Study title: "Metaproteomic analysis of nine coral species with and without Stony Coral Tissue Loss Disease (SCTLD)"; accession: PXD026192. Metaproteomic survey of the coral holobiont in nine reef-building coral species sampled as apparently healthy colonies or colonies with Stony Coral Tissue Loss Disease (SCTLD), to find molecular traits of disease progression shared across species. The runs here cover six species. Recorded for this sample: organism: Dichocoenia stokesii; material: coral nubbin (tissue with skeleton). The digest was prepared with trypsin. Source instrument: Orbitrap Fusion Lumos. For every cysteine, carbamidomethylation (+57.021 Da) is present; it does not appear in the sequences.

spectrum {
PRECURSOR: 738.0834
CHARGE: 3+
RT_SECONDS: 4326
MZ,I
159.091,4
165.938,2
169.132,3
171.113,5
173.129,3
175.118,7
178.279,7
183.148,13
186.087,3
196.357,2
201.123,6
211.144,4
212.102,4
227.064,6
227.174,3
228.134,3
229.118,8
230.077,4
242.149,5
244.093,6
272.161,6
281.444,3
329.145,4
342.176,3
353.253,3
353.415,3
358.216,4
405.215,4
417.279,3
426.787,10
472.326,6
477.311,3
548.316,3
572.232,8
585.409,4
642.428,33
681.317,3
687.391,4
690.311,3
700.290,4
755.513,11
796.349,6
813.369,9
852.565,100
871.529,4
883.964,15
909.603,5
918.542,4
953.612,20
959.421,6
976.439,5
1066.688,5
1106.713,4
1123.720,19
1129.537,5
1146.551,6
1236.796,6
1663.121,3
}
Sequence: no reliable match
Observed mass: 2211.228 Da